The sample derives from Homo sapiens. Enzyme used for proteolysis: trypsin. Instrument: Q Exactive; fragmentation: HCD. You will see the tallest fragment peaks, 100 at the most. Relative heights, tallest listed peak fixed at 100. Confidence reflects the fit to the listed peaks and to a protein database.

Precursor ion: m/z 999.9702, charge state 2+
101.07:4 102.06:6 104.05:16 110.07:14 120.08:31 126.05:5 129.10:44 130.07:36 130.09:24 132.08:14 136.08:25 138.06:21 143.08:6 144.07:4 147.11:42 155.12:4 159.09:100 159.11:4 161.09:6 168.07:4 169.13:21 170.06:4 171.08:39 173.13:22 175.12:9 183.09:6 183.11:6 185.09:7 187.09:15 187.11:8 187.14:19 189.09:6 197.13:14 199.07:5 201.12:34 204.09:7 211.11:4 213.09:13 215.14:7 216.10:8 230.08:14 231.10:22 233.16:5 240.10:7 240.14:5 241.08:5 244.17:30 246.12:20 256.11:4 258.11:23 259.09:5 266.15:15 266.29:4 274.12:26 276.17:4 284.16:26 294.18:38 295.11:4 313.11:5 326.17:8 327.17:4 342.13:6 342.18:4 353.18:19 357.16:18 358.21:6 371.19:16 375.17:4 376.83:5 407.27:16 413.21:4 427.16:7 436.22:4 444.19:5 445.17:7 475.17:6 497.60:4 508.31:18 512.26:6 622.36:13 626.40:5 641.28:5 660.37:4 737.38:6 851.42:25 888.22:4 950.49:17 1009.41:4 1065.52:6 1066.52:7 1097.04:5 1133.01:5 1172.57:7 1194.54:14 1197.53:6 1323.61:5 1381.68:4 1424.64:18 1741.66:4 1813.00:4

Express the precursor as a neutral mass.
First m/z − 1.00728, then × 2: 1997.926 Da.

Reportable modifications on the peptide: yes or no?
No.

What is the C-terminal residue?
Lysine (K)

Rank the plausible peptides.
LSTSWTEEDVNDNTLFK (very high)

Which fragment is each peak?
147.11 = y1 +K, 294.18 = y2 +F, 407.27 = y3 +L, 508.31 = y4 +T, 622.36 = y5 +N, 737.38 = y6 +D, 851.42 = y7 +N, 950.49 = y8 +V, 1065.52 = y9 +D, 1194.54 = y10 +E, 1323.61 = y11 +E, 1424.64 = y12 +T, 201.12 = b2 +LS, 129.10 = y1-H2O, 130.09 = y1-NH3, 276.17 = y2-H2O, 183.11 = b2-H2O, 284.16 = b3-H2O, 371.19 = b4-H2O, 173.13 = a2, 357.16 = TSW-H2O internal, 375.17 = TSW internal, 445.17 = NDNT internal, 475.17 = TEED internal, 102.06 = E immonium, 120.08 = F immonium, 159.09 = W immonium, 1066.52 = y9 M+1

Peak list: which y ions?
y1, y2, y3, y4, y5, y6, y7, y8, y9, y10, y11 and y12.